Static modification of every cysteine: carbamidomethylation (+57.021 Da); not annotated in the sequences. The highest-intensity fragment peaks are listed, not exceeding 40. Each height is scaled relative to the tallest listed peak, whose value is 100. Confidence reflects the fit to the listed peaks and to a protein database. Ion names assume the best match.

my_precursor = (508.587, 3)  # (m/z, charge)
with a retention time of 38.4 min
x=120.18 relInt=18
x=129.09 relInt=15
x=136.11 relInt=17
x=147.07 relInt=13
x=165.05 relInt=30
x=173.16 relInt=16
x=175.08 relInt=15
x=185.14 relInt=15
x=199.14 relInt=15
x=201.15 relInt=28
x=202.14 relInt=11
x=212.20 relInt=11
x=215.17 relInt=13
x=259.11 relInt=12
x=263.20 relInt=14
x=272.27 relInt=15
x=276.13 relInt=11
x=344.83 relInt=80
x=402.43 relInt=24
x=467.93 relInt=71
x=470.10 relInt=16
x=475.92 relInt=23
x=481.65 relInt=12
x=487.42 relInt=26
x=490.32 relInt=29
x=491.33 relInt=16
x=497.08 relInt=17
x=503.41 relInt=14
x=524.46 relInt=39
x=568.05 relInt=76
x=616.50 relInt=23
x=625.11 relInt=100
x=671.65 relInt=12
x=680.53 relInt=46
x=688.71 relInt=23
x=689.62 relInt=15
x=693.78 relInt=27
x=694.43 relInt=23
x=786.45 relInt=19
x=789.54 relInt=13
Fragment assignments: 120.18: immonium F, 175.08: y1, 259.11: b2-NH3, 272.27: y2, 276.13: b2, 344.83: y5^2, 402.43: y6^2, 467.93: y7^2, 524.46: y8^2, 568.05: y9^2, 625.11: y10^2, 688.71: y5 or y11^2
Best candidate: M(ox)QNSIMDFLRPR
Confidence: 99%
Formula: C64H106N20O19S2 | Theoretical neutral mass: 1522.7385 Da | Explained intensity: 48% | Bonds covered: 8 of 11

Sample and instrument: The sample was taken from Buchnera aphidicola str. APS (Acyrthosiphon pisum). Experimental condition: strain: APS (symbiont of Acyrthosiphon pisum); material: Buchnera cells isolated from pea aphids; host: Acyrthosiphon pisum line LSR1, 4th instar. Protease for the digest: trypsin. Instrument used: Orbitrap Fusion. Expect fragment mass errors of up to 0.5 m/z.